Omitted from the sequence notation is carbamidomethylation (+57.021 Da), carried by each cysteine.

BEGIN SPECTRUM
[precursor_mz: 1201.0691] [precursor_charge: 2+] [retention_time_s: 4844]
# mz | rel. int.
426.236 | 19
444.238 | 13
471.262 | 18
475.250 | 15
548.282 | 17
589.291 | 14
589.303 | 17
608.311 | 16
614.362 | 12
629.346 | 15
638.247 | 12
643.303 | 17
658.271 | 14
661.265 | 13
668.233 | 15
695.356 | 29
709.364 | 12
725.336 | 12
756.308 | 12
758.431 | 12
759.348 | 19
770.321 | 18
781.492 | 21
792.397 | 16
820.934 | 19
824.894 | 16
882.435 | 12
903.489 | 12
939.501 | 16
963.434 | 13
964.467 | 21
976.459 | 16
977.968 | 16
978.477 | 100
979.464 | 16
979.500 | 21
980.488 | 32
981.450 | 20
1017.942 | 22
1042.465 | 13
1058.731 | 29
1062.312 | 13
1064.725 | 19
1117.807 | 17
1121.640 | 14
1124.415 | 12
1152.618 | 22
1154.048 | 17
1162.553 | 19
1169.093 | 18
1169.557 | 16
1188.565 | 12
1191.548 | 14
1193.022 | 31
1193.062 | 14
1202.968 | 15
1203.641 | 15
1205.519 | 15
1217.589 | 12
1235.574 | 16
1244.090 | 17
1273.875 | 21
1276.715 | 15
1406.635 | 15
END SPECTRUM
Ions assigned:
- b5-H2O, 426.236
- b5, 444.238
- y4, 548.282
- b6-H2O, 589.303
- y5, 695.356
- y13-H2O^2, 824.894
- y7, 978.477
- y15^2, 979.464
- b13-NH3, 1406.635
Sequences that fit:
* LSGSVYQECQGTIPWFMEIR	weak

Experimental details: Taxonomy: Homo sapiens. Conditions of this sample: material: esophagogastric junction tissue. Cleaved with trypsin. Measurements were performed with autoflex as the instrument.